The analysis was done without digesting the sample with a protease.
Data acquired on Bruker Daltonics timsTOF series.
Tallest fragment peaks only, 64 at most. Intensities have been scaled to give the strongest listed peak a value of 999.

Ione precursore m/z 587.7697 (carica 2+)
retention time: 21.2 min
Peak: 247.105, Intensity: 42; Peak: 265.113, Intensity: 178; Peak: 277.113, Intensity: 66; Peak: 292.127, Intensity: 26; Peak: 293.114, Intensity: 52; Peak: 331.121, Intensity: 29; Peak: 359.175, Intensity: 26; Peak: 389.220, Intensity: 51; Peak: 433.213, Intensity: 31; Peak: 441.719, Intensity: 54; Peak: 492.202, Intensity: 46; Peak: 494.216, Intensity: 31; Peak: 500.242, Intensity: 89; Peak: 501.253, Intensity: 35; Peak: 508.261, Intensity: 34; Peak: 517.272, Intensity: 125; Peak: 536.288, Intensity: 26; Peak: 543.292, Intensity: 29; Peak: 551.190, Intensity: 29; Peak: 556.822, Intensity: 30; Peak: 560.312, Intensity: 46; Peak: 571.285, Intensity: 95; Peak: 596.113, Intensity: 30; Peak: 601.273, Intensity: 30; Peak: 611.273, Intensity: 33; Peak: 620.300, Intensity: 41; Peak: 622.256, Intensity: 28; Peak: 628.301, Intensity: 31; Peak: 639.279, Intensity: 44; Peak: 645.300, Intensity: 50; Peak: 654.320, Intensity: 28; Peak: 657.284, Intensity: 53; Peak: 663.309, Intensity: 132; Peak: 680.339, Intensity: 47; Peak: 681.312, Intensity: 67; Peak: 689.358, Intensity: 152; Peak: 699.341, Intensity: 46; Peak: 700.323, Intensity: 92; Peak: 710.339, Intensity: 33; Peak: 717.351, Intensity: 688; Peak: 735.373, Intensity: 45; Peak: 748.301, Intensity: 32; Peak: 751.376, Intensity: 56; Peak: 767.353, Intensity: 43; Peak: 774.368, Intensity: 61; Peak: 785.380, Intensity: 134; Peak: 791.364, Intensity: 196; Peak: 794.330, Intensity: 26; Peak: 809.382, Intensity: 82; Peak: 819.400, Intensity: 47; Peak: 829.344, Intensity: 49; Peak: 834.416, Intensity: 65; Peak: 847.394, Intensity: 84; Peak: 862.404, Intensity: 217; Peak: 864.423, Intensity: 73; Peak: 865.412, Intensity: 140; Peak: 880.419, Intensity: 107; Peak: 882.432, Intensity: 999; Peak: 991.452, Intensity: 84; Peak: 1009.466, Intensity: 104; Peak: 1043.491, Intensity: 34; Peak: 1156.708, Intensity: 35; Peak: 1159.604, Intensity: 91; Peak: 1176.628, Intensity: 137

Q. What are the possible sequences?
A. EYPKYQAEF (confidence 0.99)

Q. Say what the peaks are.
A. a2 at 265.113; y2-H2O at 277.113; internal YQ at 292.127; b2 at 293.114; internal YPK at 389.220; y7-NH3(2+) at 433.213; y7(2+) at 441.719; internal YQAE at 492.202; y4 at 494.216; b4-H2O at 500.242; b4-H2O isotope at 501.253; internal PKYQ at 517.272; y5-H2O at 639.279; y5 at 657.284; b5-H2O at 663.309; b5 at 681.312; internal PKYQAE at 717.351; y6 at 785.380; b6-H2O at 791.364; b6 at 809.382; b7-H2O at 862.404; y7-H2O at 864.423; y7-NH3 at 865.412; b7 at 880.419; y7 at 882.432; b8-H2O at 991.452; b8 at 1009.466

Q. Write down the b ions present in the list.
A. b2, b5, b6, b7 and b8.

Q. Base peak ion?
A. What appears at m/z 882.432 is y7, namely the last 7 residues (PKYQAEF), charge 1+.

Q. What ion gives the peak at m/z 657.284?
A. m/z 657.284 is labelled y5, which refers to the last 5 residues (YQAEF), charge 1+.